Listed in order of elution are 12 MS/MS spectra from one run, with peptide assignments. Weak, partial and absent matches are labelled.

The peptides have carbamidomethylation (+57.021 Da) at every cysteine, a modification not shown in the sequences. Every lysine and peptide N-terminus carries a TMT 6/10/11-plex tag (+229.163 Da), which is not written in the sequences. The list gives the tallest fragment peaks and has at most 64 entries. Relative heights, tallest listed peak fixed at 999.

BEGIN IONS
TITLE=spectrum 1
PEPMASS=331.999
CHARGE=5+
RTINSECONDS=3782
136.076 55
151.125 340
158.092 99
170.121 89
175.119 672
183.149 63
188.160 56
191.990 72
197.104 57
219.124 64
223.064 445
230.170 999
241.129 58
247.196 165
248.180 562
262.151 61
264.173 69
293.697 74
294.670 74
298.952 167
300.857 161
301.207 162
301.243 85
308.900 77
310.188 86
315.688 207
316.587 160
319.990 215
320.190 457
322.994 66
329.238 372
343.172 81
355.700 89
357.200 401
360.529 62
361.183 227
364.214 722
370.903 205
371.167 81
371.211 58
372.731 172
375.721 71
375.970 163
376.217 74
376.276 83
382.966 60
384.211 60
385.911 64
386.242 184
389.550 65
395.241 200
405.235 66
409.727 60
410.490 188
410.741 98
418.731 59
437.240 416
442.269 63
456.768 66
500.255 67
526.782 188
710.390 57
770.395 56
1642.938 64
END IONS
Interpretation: VTRGERPLRGER as its M+1 isotope - 0.99
From protein: Proline-rich protein 12 (PRR12, Q9ULL5)
Peak labels: 175.119 y1, 361.183 y3, 315.688 y5++, 364.214 y6++, 442.269 y7++, 357.200 y9+++, 329.238 b1, 293.697 b3++, 310.188 b6+++, 158.092 y1-NH3, 343.172 y3-H2O, 500.255 y4-NH3, 710.390 y6-NH3, 355.700 y6-NH3++, 526.782 y9-NH3++, 301.243 a1, 230.170 intact tag

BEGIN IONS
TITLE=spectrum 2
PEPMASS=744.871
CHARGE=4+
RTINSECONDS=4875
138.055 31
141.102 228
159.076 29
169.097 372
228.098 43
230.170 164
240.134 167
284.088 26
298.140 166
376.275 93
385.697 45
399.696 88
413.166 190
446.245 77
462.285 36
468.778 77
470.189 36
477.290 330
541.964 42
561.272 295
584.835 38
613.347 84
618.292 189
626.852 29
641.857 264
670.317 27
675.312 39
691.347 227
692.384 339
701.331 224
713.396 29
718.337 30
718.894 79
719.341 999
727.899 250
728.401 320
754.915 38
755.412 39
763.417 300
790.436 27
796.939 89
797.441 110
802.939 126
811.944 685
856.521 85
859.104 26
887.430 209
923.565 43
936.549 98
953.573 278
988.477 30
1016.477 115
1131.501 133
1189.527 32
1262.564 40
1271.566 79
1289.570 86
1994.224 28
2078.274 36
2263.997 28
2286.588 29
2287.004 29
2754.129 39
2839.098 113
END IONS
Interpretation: SEDGTPAEDGTPAATGGSQPPSM(+15.99)GRK as its M+1 isotope - 0.70 or SEDGTPAEDGTPAATGGSQPP(+15.99)SMGRK as its M+1 isotope - 0.05 or SEDGTPAEDGTPAATGGSQP(+15.99)PSMGRK as its M+1 isotope - 0.05 or SEDGTPAEDGTP(+15.99)AATGGSQPPSMGRK as its M+1 isotope - 0.05
Positional isomers that this scan does not fully resolve.
From protein: Myb-binding protein 1A (MYBBP1A, Q9BQG0)
Peak labels (best match): 376.275 y1, 446.245 b2, 561.272 b3, 618.292 b4, 719.341 b5, 887.430 b7, 1016.477 b8, 1131.501 b9, 1289.570 b11, 856.521 y6-CH4SO, 953.573 y7-CH4SO, 701.331 b5-H2O, 1271.566 b11-H2O, 691.347 a5, 988.477 a8, 240.134 PAA internal, 298.140 PAE internal, 413.166 PAED internal, 470.189 PAEDG internal, 230.170 intact tag

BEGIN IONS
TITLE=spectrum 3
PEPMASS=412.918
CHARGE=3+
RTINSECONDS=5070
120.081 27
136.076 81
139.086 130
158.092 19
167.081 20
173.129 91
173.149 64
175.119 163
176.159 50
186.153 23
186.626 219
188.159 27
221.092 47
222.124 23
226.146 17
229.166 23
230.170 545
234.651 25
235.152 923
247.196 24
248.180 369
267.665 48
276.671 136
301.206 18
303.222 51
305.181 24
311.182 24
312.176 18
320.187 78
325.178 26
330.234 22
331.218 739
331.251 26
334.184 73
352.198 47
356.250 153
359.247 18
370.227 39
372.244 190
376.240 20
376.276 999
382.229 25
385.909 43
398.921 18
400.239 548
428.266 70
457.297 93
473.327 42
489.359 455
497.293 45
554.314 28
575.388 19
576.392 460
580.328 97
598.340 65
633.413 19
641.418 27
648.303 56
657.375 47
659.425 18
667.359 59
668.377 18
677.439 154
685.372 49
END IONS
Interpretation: AAPEPLRPR as its M+1 isotope - 0.40
Peak labels: 175.119 y1, 301.206 b1, 372.244 b2, 598.340 b4, 158.092 y1-NH3, 580.328 b4-H2O, 230.170 intact tag

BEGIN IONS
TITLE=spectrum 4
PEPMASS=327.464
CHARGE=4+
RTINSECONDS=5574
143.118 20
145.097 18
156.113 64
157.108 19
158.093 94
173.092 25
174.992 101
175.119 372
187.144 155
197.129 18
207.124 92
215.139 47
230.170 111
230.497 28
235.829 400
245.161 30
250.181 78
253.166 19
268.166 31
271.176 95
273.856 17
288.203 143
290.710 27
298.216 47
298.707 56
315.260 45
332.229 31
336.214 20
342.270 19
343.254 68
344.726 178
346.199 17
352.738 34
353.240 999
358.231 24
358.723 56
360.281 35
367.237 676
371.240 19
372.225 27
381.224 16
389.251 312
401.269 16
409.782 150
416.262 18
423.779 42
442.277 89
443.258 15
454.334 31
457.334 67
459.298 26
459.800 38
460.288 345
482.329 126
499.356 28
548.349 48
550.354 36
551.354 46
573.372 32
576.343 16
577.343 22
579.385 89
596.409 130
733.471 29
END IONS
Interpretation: IRPHIATLR as its M+1 isotope - 0.99
From protein: Pumilio homolog 1 (PUM1, Q14671)
Peak labels: 175.119 y1, 288.203 y2, 389.251 y3, 460.288 y4, 573.372 y5, 343.254 b1, 499.356 b2, 250.181 b2++, 596.409 b3, 298.707 b3++, 733.471 b4, 367.237 b4++, 245.161 b4+++, 423.779 b5++, 459.298 b6++, 157.108 y1-H2O, 158.093 y1-NH3, 271.176 y2-NH3, 371.240 y3-H2O, 372.225 y3-NH3, 442.277 y4-H2O, 443.258 y4-NH3, 482.329 b2-NH3, 579.385 b3-NH3, 358.231 b4-H2O++, 358.723 b4-NH3++, 315.260 a1, 145.097 AT-CO internal, 173.092 AT internal, 187.144 TL-CO internal, 197.129 TL-H2O internal, 215.139 TL internal, 230.170 intact tag, 459.800 b6++ M+1

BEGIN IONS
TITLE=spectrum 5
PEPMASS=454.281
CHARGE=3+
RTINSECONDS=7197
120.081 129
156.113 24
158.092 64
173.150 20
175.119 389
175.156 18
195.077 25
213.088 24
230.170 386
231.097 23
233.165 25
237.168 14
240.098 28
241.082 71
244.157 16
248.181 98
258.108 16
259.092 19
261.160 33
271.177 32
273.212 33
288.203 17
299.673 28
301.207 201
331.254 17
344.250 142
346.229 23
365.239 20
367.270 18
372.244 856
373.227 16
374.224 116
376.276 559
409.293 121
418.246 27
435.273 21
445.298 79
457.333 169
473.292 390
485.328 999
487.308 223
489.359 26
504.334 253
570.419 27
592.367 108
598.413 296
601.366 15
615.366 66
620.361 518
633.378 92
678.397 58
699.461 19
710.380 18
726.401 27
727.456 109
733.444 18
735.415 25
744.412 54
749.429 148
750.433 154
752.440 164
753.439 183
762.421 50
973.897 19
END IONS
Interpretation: AAIIEEQK as its M+1 isotope - 0.99
From protein: Coiled-coil domain-containing protein 91 (CCDC91, Q7Z6B0)
Peak labels: 376.276 y1, 504.334 y2, 633.378 y3, 762.421 y4, 301.207 b1, 372.244 b2, 485.328 b3, 598.413 b4, 727.456 b5, 487.308 y2-NH3, 244.157 y2-NH3++, 615.366 y3-H2O, 744.412 y4-H2O, 273.212 a1, 344.250 a2, 457.333 a3, 570.419 a4, 699.461 a5, 231.097 EE-CO internal, 240.098 EQ-H2O internal, 241.082 EE-H2O internal, 258.108 EQ internal, 259.092 EE internal, 230.170 intact tag

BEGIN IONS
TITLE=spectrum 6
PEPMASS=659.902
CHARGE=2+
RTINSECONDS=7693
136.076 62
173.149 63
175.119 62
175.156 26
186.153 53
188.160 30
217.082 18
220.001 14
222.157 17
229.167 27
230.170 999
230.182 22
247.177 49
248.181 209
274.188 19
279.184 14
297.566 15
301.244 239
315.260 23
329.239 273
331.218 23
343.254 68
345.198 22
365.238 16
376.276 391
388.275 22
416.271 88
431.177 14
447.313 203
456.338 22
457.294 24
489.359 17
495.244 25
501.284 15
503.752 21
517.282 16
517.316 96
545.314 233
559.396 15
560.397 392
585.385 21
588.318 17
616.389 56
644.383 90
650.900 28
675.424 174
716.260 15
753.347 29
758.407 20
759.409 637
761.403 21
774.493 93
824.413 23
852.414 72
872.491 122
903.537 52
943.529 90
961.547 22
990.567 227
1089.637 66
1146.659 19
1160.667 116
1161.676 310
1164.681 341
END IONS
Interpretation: VSEVDIAK - 0.99
From protein: Interferon-induced GTP-binding protein Mx1 (MX1, P20591); Cleavage: one end was not made by the enzyme
Peak labels: 376.276 y1, 447.313 y2, 560.397 y3, 675.424 y4, 774.493 y5, 903.537 y6, 990.567 y7, 329.239 b1, 416.271 b2, 545.314 b3, 644.383 b4, 759.409 b5, 872.491 b6, 943.529 b7, 301.244 a1, 388.275 a2, 517.316 a3, 616.389 a4, 650.900 precursor-H2O++, 217.082 SE internal, 431.177 SEVD internal, 230.170 intact tag

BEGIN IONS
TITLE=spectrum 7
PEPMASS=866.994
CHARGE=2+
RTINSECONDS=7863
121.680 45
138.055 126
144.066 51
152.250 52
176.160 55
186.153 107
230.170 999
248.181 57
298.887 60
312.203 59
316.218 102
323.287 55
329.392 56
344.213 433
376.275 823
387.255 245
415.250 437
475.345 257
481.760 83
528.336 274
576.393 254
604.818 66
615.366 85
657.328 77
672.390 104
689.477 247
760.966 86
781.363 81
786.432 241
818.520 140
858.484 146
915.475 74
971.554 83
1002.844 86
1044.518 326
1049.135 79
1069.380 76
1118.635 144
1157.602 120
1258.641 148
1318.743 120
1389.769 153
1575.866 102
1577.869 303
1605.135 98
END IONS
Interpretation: NALSGNEELTVK - 0.99
From protein: Endoplasmin (HSP90B1, P14625); Cleavage: one end was not made by the enzyme
Peak labels: 376.275 y1, 475.345 y2, 576.393 y3, 689.477 y4, 818.520 y5, 1118.635 y8, 1318.743 y10, 1389.769 y11, 344.213 b1, 415.250 b2, 528.336 b3, 615.366 b4, 672.390 b5, 786.432 b6, 915.475 b7, 1044.518 b8, 1157.602 b9, 1258.641 b10, 316.218 a1, 387.255 a2, 858.484 precursor-NH3++, 230.170 intact tag

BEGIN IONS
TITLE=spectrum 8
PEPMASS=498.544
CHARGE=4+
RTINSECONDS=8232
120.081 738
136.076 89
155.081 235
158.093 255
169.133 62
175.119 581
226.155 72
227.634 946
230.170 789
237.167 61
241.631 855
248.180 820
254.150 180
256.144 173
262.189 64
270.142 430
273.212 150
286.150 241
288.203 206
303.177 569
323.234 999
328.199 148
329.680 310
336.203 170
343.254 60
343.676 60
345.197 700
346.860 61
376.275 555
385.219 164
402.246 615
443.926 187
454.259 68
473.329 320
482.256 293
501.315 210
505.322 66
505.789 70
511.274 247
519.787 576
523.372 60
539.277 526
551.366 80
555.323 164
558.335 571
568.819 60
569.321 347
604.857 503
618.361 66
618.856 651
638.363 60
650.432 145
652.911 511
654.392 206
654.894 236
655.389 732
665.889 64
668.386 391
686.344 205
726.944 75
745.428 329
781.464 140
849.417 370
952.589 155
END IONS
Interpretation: DHGFPVRVVVPGVVGAR as its M+1 isotope - 0.99
From protein: Sulfite oxidase, mitochondrial (SUOX, P51687)
Peak labels: 175.119 y1, 303.177 y3, 402.246 y4, 501.315 y5, 558.335 y6, 655.389 y7, 328.199 y7++, 952.589 y10, 652.911 y13++, 345.197 b1, 482.256 b2, 241.631 b2++, 539.277 b3, 270.142 b3++, 686.344 b4, 343.676 b4++, 519.787 b7++, 346.860 b7+++, 569.321 b8++, 618.856 b9++, 668.386 b10++, 745.428 b12++, 158.093 y1-NH3, 286.150 y3-NH3, 385.219 y4-NH3, 638.363 y7-NH3, 454.259 a2, 155.081 PG internal, 254.150 VPG internal, 551.366 PVRVV internal, 650.432 PVRVVV internal, 120.081 immonium F, 230.170 intact tag

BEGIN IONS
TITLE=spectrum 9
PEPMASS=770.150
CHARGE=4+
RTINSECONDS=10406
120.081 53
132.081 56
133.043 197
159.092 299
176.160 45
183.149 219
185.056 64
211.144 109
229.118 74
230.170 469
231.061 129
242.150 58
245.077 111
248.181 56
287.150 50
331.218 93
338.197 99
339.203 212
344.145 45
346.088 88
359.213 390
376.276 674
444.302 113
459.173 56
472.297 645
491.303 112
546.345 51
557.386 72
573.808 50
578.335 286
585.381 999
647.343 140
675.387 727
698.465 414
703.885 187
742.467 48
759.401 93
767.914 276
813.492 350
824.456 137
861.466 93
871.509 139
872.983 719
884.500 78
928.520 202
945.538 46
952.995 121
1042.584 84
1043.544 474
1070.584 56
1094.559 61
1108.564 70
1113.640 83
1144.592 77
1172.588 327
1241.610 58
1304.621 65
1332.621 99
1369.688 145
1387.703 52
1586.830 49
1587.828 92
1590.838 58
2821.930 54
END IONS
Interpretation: EIILDDDECPLQIFREWPSDK as its M+1 isotope - 0.99
From protein: Afadin (AFDN, P55196)
Peak labels: 376.276 y1, 491.303 y2, 578.335 y3, 675.387 y4, 338.197 y4++, 861.466 y5, 573.808 y7++, 647.343 y8++, 703.885 y9++, 767.914 y10++, 824.456 y11++, 872.983 y12++, 952.995 y13++, 359.213 b1, 472.297 b2, 585.381 b3, 698.465 b4, 813.492 b5, 928.520 b6, 1043.544 b7, 1172.588 b8, 1332.621 b9, 1108.564 b16++, 759.401 y10-NH3++, 1241.610 b18-NH3++, 331.218 a1, 444.302 a2, 557.386 a3, 1144.592 a8, 1304.621 a9, 183.149 PL-CO internal, 211.144 PL internal, 229.118 LD internal, 231.061 DD internal, 242.150 LQ internal, 245.077 DE internal, 339.203 PLQ internal, 344.145 LDD internal, 346.088 DDD internal, 459.173 LDDD internal, 120.081 immonium F, 133.043 immonium C(cam), 159.092 immonium W, 230.170 intact tag

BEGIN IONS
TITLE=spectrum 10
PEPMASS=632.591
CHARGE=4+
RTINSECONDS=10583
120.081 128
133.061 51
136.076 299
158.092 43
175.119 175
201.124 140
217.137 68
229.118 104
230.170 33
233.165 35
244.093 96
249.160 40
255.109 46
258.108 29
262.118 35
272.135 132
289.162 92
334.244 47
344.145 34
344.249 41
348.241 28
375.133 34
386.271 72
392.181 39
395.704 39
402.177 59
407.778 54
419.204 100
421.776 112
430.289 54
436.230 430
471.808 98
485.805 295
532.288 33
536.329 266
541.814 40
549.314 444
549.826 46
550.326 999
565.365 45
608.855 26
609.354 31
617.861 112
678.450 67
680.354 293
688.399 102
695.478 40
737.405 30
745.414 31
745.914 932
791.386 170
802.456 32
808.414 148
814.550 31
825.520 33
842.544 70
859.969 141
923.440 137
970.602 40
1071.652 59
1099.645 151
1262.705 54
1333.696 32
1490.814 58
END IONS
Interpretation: RPVLFQEYLDIDQMIFNR as its M+1 isotope - 0.99
From protein: Amine oxidase [copper-containing] 3 (AOC3, Q16853)
Peak labels: 175.119 y1, 289.162 y2, 436.230 y3, 549.314 y4, 680.354 y5, 808.414 y6, 923.440 y7, 386.271 b1, 695.478 b4, 348.241 b4++, 842.544 b5, 421.776 b5++, 970.602 b6, 485.805 b6++, 1099.645 b7, 550.326 b7++, 1262.705 b8, 688.399 b9++, 1490.814 b10, 745.914 b10++, 802.456 b11++, 859.969 b12++, 158.092 y1-NH3, 272.135 y2-NH3, 419.204 y3-NH3, 532.288 y4-NH3, 791.386 y6-NH3, 565.365 b3-NH3, 678.450 b4-NH3, 825.520 b5-NH3, 541.814 b7-NH3++, 737.405 b10-NH3++, 814.550 a5, 1071.652 a7, 201.124 LD-CO internal, 229.118 LD internal, 244.093 DQ internal, 258.108 QE internal, 262.118 FN internal, 344.145 DID internal, 375.133 DQM internal, 392.181 YLD internal, 120.081 immonium F, 136.076 immonium Y, 230.170 intact tag

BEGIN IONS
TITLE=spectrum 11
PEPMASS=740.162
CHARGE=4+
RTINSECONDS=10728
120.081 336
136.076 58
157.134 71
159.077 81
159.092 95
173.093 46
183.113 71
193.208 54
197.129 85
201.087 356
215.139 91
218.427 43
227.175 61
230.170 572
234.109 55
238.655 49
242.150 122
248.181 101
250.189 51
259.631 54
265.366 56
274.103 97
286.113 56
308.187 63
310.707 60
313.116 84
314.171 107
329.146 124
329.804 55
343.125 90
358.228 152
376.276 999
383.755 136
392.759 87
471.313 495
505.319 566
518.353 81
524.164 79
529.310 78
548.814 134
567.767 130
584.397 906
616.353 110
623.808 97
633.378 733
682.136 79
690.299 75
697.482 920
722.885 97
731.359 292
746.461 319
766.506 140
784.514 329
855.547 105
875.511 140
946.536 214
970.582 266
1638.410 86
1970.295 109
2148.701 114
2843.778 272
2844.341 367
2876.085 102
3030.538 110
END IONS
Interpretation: QLLLSADSGAEAALQAELAEIQEK as its M+1 isotope - 0.99
From protein: Nesprin-1 (SYNE1, Q8NF91)
Peak labels: 376.276 y1, 505.319 y2, 633.378 y3, 746.461 y4, 875.511 y5, 946.536 y6, 358.228 b1, 471.313 b2, 584.397 b3, 697.482 b4, 784.514 b5, 855.547 b6, 970.582 b7, 616.353 y3-NH3, 308.187 y3-H2O++, 766.506 b5-H2O, 159.077 SA internal, 173.093 AE-CO internal, 201.087 AE internal, 227.175 LL internal, 242.150 LQ internal, 274.103 SAD internal, 314.171 AEL internal, 329.146 QAE internal, 230.170 intact tag

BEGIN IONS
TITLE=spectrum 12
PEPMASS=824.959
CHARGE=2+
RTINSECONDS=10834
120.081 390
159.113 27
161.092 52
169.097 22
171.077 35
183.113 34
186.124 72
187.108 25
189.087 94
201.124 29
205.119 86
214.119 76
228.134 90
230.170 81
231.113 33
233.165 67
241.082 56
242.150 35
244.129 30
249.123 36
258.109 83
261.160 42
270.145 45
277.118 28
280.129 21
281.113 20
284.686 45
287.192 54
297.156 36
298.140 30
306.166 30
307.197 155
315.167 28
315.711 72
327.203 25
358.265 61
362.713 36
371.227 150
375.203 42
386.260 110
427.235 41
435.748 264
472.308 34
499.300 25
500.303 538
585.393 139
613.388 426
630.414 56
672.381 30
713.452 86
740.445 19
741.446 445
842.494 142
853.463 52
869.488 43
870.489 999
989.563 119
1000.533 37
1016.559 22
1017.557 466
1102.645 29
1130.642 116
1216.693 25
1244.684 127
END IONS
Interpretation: GVNLQEFLNVTSV - 0.99
From protein: Coagulation factor XIII A chain (F13A1, P00488); Cleavage: one end was not made by the enzyme
Peak labels: 205.119 y2, 306.166 y3, 287.192 b1, 386.260 b2, 500.303 b3, 613.388 b4, 741.446 b5, 870.489 b6, 1017.557 b7, 1130.642 b8, 1244.684 b9, 187.108 y2-H2O, 853.463 b6-NH3, 1000.533 b7-NH3, 358.265 a2, 472.308 a3, 585.393 a4, 713.452 a5, 842.494 a6, 989.563 a7, 1102.645 a8, 1216.693 a9, 161.092 TS-CO internal, 171.077 TS-H2O internal, 183.113 VT-H2O internal, 186.124 VN-CO internal, 189.087 TS internal, 201.124 VT internal, 214.119 VN internal, 228.134 NL internal, 233.165 FL-CO internal, 242.150 LQ internal, 249.123 EF-CO internal, 258.109 QE internal, 261.160 FL internal, 277.118 EF internal, 297.156 NVT-H2O internal, 315.167 NVT internal, 327.203 VNL internal, 375.203 FLN internal, 120.081 immonium F, 230.170 intact tag

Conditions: The sample was obtained from Homo sapiens. Sample details: material: lung tissue; clinical group: never-smoker lung adenocarcinoma without EGFR or ALK alteration; extract: tryptic peptides, high-pH reversed-phase fraction, global proteome; fraction: 12. Proteolysis: trypsin. Instrument used: Q Exactive. Fragmentation used: HCD.